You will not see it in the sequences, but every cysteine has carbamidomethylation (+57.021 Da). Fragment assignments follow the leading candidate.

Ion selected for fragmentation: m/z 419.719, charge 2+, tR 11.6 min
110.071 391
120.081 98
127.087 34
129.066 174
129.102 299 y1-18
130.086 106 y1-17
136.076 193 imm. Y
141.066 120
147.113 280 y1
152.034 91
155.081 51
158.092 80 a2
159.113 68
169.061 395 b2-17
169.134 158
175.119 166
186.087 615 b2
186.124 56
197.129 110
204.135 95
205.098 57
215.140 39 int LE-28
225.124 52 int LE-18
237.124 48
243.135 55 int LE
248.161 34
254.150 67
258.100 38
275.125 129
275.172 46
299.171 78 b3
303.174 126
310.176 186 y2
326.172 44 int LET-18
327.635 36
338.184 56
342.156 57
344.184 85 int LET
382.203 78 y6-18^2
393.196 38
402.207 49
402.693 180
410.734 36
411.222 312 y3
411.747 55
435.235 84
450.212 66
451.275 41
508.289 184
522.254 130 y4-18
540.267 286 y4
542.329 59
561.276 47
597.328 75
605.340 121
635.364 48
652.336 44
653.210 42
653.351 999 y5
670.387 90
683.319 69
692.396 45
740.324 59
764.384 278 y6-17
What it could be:
- GQLETYK	98%
Molecular formula: C37H59N9O13
Monoisotopic mass: 837.4232 Da
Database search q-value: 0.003
Protein match: Protein Hook homolog 3 (Hook3, Q8BUK6)
Residues: 366-372
Observed mass: 837.423 Da
Stretches of unproven order: G1-Q2

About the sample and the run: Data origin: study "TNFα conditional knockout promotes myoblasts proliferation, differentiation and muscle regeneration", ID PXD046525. The biological source of the sample is Mus musculus. The proteins were cleaved with trypsin. Acquisition: HCD on Orbitrap Exploris 480.